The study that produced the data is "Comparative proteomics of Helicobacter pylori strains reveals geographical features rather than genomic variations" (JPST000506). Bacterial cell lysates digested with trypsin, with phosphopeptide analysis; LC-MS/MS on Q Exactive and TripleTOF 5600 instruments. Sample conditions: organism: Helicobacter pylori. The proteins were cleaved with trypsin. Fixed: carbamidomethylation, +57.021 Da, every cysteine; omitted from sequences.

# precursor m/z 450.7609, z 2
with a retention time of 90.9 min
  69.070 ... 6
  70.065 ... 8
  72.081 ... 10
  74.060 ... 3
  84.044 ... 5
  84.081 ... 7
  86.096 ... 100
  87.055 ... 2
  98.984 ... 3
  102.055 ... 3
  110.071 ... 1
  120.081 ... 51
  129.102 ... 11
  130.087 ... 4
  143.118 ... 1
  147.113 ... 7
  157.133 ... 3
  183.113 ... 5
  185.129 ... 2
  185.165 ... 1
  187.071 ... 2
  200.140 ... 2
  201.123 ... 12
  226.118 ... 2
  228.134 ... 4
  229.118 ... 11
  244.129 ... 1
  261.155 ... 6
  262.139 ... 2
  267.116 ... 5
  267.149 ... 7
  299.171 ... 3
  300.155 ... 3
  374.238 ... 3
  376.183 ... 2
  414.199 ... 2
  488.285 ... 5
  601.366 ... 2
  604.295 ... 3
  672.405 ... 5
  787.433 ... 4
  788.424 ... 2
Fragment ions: 84.081 is immonium K-NH3, 86.096 is immonium L/I, 87.055 is immonium N, 129.102 is y1-H2O, 130.087 is y1-NH3, 147.113 is y1, 157.133 is int. AL-CO, 185.129 is int. AL, 187.071 is int. DA, 200.140 is int. LN-CO, 201.123 is a2, 228.134 is int. LN, 229.118 is b2, 244.129 is y2-NH3, 261.155 is y2, 299.171 is int. ALN, 300.155 is b3, 374.238 is y3, 414.199 is int. DALN, 488.285 is y4, 601.366 is y5, 672.405 is y6, 787.433 is y7
Potential peptides:
1. IDALNLNK [firm]
PTMs: none
Precursor error: -0.4 ppm
Share of listed intensity explained: 63%
Backbone bonds with an ion: 7 of 7
From protein: Lipopolysaccharide heptosyltransferase 1 (waaC, A0AAC8SAZ0)
Residues: 178-185